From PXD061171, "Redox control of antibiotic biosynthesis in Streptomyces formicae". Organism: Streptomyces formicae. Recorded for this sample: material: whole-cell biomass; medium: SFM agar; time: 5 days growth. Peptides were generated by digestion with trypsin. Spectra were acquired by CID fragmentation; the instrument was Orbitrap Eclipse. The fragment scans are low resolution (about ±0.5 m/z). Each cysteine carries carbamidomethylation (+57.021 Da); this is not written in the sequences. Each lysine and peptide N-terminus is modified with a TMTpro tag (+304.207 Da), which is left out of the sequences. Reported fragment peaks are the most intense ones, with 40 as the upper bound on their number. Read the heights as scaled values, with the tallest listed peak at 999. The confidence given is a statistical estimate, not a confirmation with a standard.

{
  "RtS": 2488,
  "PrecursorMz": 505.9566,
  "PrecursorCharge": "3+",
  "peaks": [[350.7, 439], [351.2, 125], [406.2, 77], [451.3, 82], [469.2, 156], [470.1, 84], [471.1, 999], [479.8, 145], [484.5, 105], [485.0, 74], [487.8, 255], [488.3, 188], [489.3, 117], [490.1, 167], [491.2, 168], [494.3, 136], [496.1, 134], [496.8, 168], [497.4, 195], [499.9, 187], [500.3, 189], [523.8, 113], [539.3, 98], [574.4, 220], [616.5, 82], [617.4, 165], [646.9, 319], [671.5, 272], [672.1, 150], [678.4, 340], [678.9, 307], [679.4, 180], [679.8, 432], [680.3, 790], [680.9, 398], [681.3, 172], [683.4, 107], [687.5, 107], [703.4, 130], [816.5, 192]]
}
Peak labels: y6²⁺ 350.7, b1 +T 406.2, b3 +PA 574.4, b4 +L 687.5, b5 +E 816.5, b10²⁺ 671.5, y4-NH3 539.3
Candidates, best first: {"TPALEGSPQRR": 0.99}
PTMs: only the fixed ones
Calculated monoisotopic mass: 1514.8490 Da
Precursor error: -0.7 ppm
Explained intensity: 16%
Cleavages seen: 5 of 10
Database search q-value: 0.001
Taxon: Streptomyces formicae
Observed mass: 1514.848 Da
Order not fixed by the main ion series: P2-A3, G6-R10